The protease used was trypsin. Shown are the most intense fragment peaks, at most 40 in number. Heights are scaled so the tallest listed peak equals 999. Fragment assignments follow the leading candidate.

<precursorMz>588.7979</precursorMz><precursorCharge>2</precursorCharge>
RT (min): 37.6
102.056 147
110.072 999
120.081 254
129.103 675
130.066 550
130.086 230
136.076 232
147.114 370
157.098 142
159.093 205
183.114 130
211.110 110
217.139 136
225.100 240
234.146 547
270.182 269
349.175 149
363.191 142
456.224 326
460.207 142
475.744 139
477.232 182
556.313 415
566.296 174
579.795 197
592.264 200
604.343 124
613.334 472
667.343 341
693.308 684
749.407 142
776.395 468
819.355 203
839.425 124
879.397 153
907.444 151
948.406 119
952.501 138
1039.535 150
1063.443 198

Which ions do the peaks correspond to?
- 147.114: y1
- 363.191: y3
- 839.425: y7
- 952.501: y8
- 1039.535: y9
- 225.100: b2
- 129.103: y1-H2O
- 130.086: y1-NH3
- 579.795: prec-H2O^2
- 102.056: immonium E
- 110.072: immonium H
- 120.081: immonium F

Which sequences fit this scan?
HSIFSLETDK (99%)

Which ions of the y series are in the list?
y1, y3, y7, y8 and y9.

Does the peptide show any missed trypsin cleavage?
Zero.

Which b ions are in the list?
b2.

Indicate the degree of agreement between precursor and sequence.
Calculated m/z: 588.7984; error: -0.9 ppm.